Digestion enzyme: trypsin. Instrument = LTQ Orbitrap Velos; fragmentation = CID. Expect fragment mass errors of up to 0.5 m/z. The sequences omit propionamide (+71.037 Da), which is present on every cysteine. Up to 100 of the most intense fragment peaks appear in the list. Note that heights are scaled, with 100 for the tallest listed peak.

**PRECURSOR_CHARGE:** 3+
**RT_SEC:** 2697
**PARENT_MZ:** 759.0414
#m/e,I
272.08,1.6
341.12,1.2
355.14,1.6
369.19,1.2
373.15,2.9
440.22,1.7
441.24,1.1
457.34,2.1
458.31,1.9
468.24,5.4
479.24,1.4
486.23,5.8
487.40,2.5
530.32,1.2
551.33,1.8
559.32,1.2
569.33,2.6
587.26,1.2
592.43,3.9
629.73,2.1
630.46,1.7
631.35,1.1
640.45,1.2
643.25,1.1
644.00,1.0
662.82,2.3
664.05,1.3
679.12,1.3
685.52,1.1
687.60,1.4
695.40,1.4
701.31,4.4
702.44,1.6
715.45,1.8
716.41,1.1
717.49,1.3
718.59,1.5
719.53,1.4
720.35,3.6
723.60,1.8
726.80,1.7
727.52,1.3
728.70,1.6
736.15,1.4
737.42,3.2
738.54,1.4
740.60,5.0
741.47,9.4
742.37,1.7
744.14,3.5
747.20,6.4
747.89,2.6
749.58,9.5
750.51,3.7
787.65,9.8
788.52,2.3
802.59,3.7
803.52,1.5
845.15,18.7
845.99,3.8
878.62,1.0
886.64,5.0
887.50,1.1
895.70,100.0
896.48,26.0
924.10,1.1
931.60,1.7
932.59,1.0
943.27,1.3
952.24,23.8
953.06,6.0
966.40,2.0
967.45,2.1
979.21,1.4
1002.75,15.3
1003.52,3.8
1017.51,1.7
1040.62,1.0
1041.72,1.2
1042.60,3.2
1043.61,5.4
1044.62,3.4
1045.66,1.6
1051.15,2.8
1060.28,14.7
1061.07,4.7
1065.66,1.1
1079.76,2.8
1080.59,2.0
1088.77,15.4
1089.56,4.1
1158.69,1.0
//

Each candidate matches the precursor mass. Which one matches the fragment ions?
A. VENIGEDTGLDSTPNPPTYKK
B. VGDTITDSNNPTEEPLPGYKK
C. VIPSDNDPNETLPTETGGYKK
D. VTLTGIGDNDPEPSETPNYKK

B, that is, VGDTITDSNNPTEEPLPGYKK.

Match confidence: very high
Peak identities:
373.15,b4
468.24,b5-H2O
486.23,b5
487.40,b5 isotope
569.33,b6-H2O
592.43,y5
737.42,b14^2
744.14,y13^2
787.65,y14^2
802.59,y7
803.52,y7 isotope
845.15,y15^2
895.70,y16^2
952.24,y17^2
1002.75,y18^2
1042.60,y9-H2O
1043.61,y9-NH3
1044.62,y9-NH3 isotope
1060.28,y19^2
1088.77,y20^2